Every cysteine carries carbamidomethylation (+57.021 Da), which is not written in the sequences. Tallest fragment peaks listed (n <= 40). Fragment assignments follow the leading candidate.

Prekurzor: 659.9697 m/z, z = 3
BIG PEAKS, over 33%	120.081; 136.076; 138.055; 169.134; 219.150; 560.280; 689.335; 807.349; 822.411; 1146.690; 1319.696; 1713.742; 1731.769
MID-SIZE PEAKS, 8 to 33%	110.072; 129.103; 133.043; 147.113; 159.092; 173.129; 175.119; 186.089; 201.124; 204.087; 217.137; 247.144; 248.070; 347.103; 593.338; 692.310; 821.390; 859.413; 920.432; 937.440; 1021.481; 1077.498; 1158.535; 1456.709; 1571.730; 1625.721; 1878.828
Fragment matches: y1 +K 147.11, y9 807.35, y10 +I 920.43, y11 +T 1021.48, y12 +H 1158.54, y15 +AIN 1456.71, y16 +D 1571.73, y17 +C 1731.77, y18 +F 1878.83, b2 +VF 247.14, y1-H2O 129.10, y17-H2O 1713.74, a2 219.15, internal GGA 186.09, internal CDA 347.10, Imm-H 110.07, Imm-F 120.08, Imm-C(cam) 133.04
Best candidate: VFCDAINHTIDGGASDASK
Probability correct: 0.99
Molecular formula: C82H128N24O31S | Share of listed intensity explained: 48% | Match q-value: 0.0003 | Protein: Dynamin, putative (Tb03.48K5.290, Q582R3) | Protein positions: 332-350 | Precursor neutral mass: 1976.887 Da

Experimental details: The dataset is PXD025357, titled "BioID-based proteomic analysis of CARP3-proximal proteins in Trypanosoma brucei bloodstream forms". Origin (species): Trypanosoma brucei. Recorded for this sample: material: cells; time: bloodstream form. Digested with trypsin. Note that the instrument was Q Exactive. Fragment m/z values are singly charged equivalents where a charge could be assigned, and as recorded otherwise.